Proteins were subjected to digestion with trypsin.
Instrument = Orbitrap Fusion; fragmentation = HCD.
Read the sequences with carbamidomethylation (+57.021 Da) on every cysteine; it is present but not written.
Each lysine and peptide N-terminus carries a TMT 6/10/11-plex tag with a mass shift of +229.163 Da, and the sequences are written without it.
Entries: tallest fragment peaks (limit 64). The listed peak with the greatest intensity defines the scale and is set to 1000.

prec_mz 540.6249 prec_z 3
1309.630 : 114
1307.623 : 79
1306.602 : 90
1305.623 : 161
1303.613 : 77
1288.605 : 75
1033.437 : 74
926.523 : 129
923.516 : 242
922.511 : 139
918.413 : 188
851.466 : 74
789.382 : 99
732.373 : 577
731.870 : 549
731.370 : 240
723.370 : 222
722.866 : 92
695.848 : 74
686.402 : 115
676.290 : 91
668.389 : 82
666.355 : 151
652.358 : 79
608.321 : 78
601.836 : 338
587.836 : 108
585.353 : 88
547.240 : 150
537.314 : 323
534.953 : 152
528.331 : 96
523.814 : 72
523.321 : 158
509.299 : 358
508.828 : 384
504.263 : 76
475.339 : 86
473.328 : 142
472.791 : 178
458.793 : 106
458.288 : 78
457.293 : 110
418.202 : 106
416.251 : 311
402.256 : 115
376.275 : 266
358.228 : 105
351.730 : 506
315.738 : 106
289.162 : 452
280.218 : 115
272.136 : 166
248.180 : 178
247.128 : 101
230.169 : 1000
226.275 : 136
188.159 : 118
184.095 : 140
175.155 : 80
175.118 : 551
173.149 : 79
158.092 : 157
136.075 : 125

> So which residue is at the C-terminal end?
Arginine (R).

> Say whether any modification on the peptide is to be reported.
No reportable modification.

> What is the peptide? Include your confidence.
KDELEEENR - almost certain, 99%

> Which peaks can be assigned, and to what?
158.092 [y1-NH3], 175.118 [y1], 230.169 [whole tag], 272.136 [y2-NH3], 289.162 [y2], 351.730 [b2 2+], 416.251 [b3 2+], 418.202 [y3], 472.791 [b4 2+], 534.953 [prec-NH3 3+], 537.314 [b5 2+], 547.240 [y4], 601.836 [b6 2+], 666.355 [b7 2+], 676.290 [y5], 723.370 [b8 2+], 789.382 [y6], 918.413 [y7], 1033.437 [y8]

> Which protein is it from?
Sorting nexin-29 (SNX29, Q8TEQ0), residues 481 to 489.

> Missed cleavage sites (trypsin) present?
1, on the C-terminal side of K1.

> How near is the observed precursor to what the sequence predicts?
Computed m/z 540.6262, giving -2.4 ppm error.